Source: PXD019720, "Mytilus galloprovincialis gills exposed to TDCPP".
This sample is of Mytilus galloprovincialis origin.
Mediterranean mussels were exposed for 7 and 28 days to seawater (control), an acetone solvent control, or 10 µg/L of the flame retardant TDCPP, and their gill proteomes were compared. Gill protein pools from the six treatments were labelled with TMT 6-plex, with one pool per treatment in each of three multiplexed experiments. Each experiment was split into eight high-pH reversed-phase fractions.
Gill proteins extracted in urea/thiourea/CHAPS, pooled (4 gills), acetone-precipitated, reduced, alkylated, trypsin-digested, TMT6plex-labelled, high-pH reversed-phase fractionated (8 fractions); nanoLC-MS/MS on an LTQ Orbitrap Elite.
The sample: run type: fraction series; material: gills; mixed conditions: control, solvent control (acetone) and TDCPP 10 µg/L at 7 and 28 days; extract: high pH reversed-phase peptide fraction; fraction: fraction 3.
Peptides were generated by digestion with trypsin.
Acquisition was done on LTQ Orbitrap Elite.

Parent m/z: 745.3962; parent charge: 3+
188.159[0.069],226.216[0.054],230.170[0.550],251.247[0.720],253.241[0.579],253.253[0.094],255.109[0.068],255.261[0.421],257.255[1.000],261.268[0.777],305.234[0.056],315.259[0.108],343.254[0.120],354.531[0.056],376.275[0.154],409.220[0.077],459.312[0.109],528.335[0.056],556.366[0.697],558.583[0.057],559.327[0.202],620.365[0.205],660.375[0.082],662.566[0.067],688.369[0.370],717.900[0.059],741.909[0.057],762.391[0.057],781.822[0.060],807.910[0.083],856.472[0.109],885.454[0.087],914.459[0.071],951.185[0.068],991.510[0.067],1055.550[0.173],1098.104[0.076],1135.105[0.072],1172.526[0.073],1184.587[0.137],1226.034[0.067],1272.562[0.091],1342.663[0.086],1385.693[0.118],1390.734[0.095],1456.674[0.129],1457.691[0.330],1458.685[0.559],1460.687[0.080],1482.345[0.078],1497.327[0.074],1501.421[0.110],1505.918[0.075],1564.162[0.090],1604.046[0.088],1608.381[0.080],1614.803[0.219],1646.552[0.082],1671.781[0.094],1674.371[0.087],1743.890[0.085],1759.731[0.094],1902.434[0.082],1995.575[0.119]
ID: [TMT6plex]-LTDEIRDEIANDPM[Oxidation]K[TMT6plex]
Probability: 0.90
Modified residues: a TMT 6/10/11-plex tag on the N-terminus, oxidation on M14 and a TMT 6/10/11-plex tag on K15 | Molecular formula: C89[13C]8H162N22[15N]2O33S | Precursor error: +0.1 ppm | Precursor neutral mass: 2233.167 Da | Order not shown by the fragments: T2-D3, I5-D12, P13-M14
Peak labels: whole tag 230.170; a1 315.259; b1 343.254; y1 376.275; y2-CH4SO 459.312; y3-CH4SO 556.366; b3 559.327; y3 620.365; a4 660.375; b4 688.369; b12++ 807.910; y6-CH4SO 856.472; b7-NH3 1055.550; b8-NH3 1184.587; b12 1614.803